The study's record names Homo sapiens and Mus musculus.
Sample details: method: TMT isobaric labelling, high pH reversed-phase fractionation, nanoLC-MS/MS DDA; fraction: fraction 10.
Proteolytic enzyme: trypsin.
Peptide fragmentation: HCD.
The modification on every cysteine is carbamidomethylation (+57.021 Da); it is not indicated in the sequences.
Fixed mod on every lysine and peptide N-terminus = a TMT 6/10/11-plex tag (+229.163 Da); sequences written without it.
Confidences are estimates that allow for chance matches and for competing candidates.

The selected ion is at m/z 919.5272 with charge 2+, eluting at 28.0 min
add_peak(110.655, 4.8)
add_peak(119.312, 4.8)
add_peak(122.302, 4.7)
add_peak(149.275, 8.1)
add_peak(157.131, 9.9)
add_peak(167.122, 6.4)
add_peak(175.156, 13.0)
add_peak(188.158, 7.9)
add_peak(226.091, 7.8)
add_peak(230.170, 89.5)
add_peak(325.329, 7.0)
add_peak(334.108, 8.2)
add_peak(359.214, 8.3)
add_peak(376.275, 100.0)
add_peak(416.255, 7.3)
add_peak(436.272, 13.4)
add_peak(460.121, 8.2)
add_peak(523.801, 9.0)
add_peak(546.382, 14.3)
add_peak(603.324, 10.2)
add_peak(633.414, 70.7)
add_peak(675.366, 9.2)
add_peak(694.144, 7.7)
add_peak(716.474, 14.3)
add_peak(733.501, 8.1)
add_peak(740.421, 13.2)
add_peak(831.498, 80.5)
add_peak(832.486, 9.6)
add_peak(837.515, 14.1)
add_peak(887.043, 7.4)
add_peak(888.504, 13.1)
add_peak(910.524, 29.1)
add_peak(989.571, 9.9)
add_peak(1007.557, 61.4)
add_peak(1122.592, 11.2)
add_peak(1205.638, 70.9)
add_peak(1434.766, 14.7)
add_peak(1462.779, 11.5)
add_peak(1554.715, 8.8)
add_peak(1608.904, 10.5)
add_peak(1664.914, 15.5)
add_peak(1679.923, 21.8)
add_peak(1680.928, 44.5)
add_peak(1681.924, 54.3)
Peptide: EKDGTTDSGIK
Probability correct: 0.99
Modifications: only the fixed ones; Theoretical neutral mass: 1837.0401 Da; Intensity explained: 62%; Precursor neutral mass: 1837.040 Da; Residues the ladder does not order: G4-T5, T6-D7, G9-I10
Matched peaks:
intact tag 230.170
b1 359.214
y1 376.275
y3 546.382
b7^2 603.324
y4 633.414
b2 716.474
y10^2 740.421
b3 831.498
precursor-H2O^2 910.524
b5 989.571
y8 1007.557
y9 1122.592
b7 1205.638
b10 1462.779